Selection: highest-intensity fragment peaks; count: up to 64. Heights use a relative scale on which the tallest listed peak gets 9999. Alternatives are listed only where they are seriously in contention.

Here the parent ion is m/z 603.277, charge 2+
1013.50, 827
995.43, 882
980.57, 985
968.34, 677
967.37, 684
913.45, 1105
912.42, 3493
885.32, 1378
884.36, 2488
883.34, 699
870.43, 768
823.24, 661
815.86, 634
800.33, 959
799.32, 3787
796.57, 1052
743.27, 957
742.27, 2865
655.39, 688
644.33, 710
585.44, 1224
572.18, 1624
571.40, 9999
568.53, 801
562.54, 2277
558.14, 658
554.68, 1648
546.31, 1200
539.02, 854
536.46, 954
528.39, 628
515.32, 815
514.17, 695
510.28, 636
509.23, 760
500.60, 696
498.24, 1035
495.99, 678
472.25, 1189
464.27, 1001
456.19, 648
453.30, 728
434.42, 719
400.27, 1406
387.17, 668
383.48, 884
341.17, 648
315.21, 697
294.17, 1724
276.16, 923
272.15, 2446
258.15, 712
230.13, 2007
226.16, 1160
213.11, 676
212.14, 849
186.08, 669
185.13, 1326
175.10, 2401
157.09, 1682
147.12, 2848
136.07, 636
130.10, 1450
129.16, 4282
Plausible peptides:
* RDPEEDGLM[Oxidation]K (0.99)
Modified residues: oxidation on M9; Chemical formula: C48H80N14O20S; Calculated mass: 1204.5394 Da; Observed mass: 1204.539 Da
Annotation:
mz,ion
129.16,a_1
147.12,y_1
272.15,b_2
276.16,y_2-H2O
294.17,y_2
341.17,a_3
400.27,b_7²⁺
464.27,y_4
498.24,b_4
742.27,b_6
743.27,b_6+i
799.32,b_7
800.33,b_7+i
912.42,b_8
913.45,b_8+i

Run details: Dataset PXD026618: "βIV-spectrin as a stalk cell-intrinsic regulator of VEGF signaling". Material from Mus musculus was analysed. These spectra were measured on Orbitrap Fusion Lumos. Fragment tolerance: 0.5 m/z.